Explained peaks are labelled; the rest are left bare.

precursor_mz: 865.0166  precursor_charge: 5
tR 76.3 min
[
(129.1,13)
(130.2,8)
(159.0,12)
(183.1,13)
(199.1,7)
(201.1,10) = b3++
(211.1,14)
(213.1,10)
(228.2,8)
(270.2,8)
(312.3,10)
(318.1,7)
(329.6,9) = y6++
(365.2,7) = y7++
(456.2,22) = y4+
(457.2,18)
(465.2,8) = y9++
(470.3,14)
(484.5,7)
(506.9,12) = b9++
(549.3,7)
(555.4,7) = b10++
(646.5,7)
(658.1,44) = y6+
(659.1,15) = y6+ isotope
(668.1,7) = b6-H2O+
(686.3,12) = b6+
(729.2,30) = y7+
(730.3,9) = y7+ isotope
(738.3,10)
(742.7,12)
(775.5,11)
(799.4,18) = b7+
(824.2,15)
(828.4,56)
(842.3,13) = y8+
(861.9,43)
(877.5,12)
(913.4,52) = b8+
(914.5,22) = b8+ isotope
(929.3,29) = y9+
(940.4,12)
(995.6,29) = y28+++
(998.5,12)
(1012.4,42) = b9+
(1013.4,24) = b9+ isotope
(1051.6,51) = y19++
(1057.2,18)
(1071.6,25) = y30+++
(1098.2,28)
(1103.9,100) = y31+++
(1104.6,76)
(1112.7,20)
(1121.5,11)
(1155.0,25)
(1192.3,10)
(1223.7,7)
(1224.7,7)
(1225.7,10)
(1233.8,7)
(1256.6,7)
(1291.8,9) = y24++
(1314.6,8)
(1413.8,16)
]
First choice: DERATLLNVPDLSDSIHSANASERDDISEIQSLASDHSGR
Chance of being right: 0.90
Mods: none | Formula: C176H286N56O71 | Explained intensity: 50% | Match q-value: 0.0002 | Species: Mus musculus | Measured neutral mass: 4320.047 Da | Order taken from the database: D1-R3, A4-L6, D11-L12, S13-I16, H17-A21, S22-Q31, S35-D36, H37-R40

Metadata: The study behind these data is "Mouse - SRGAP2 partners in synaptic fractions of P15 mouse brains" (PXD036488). Source species: Mus musculus. Recorded for this sample: strain: Swiss; material: brain synaptic membrane fraction; time: postnatal day 15; extract: co-immunoprecipitation, on-bead tryptic digest. enzyme=trypsin. Spectra were recorded on Orbitrap Fusion using HCD fragmentation. Fragment masses are of low resolution, good to about 0.5 m/z.